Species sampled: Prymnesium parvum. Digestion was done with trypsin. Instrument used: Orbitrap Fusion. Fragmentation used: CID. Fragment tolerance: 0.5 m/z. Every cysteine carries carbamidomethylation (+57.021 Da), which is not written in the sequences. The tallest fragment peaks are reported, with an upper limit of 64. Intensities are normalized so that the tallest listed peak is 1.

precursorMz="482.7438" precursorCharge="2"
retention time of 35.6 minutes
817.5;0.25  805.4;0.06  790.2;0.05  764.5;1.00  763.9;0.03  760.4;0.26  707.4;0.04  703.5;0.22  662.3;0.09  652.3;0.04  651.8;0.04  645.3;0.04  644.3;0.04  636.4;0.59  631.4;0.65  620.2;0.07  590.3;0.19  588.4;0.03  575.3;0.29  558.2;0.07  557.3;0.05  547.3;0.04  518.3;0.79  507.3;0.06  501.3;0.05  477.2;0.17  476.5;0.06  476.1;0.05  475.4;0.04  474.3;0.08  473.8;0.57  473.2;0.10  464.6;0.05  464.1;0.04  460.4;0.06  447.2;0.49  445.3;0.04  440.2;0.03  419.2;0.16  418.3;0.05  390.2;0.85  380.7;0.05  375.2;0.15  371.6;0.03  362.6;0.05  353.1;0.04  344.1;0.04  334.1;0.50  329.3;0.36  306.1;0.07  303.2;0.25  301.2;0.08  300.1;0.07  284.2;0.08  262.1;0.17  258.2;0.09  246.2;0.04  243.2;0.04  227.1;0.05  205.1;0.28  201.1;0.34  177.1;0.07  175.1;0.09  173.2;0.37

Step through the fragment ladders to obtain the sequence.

Converting the precursor at m/z 482.7438 (2+) to neutral mass gives 963.473 Da.

The y ladder begins at 19.018 (water plus a proton) and is read from the C-terminus:
y1 175.1: +156.1 = R
y2 246.2: +71.1 = A
y3 303.2: +57.0 = G
y4 390.2: +87.0 = S
y5 518.3: +128.1 = K/Q
y6 631.4: +113.1 = L/I
y7 760.4: +129.0 = E
y8 817.5: +57.1 = G
Beyond the last y ion, up to the whole peptide (MH+): 147.0 = F

Reading from the N-terminal end, the b series starts at a proton (1.007):
b2 205.1: +204.1 = a mass that would fit F + G, or G + M(+15.99)
b3 334.1: +129.0 = E
b4 447.2: +113.1 = L/I
b5 575.3: +128.1 = K/Q
b6 662.3: +87.0 = S
(MH+ - H2O) less the final b ion: 284.2 = a mass that would fit F + H, or H + M(+15.99), or K/Q + R

We match the spectrum to FGELQSGAR, calculated mass 963.477 Da. These steps cannot tell L from I or K from Q.

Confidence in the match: confident
Peak labels:
ion	m/z
y1	175.1
y2	246.2
y3	303.2
y4	390.2
y5	518.3
y6	631.4
y7	760.4
y7^2+	380.7
y8	817.5
b2	205.1
b3	334.1
b4	447.2
b5	575.3
b6	662.3
y5-NH3	501.3
b5-H2O	557.3
b5-NH3	558.2
b6-H2O	644.3
a2	177.1
a3	306.1
a4	419.2
precursor-H2O^2+	473.8